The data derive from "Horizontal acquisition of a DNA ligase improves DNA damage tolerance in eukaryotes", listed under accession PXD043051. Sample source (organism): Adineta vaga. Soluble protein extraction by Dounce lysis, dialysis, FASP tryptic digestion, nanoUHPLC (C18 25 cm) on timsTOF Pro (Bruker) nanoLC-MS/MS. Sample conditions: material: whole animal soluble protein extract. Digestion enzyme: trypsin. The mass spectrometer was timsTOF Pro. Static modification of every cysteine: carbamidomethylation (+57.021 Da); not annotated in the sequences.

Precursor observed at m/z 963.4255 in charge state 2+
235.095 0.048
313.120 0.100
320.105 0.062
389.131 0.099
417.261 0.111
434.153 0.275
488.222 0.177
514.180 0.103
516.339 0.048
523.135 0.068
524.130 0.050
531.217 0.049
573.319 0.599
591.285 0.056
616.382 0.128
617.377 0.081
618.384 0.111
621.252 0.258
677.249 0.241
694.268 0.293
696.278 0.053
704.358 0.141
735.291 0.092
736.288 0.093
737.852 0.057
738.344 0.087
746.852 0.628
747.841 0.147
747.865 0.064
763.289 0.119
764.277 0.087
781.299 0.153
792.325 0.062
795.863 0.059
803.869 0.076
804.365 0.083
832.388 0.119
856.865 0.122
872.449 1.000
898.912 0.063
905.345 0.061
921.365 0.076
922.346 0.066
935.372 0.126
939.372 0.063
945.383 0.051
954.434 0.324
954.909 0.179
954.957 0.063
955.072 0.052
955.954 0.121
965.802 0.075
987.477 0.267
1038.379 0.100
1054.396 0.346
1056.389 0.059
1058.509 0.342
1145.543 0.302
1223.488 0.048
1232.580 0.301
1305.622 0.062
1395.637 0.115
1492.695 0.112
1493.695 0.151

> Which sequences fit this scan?
MMGNPYSSADPAMGPLMR - 99%

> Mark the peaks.
872.449 (y8) | 746.852 (y14(2+)) | 573.319 (y5) | 1054.396 (b10) | 1058.509 (y10) | 1145.543 (y11) | 1232.580 (y12) | 694.268 (b6) | 434.153 (b4) | 987.477 (y9) | 621.252 (int PYSSAD) | 677.249 (b6-NH3) | 954.909 (p-NH3(2+)) | 781.299 (b7) | 1493.695 (y14 iso1) | 704.358 (y6) | 832.388 (y16(2+)) | 763.289 (b7-H2O) | 1395.637 (y13) | 1492.695 (y14) | 514.180 (b5-NH3) | 738.344 (y14-NH3(2+)) | 764.277 (b7-NH3) | 804.365 (y15(2+) iso1) | 921.365 (b9-H2O) | 803.869 (y15(2+)) | 922.346 (b9-NH3) | 939.372 (b9) | 320.105 (b3) | 737.852 (y14-H2O(2+)) | 235.095 (a2)

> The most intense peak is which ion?
At m/z 872.449 the ion is y8, which denotes the last 8 residues (PAMGPLMR), charge 1+.

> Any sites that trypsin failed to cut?
Zero missed sites.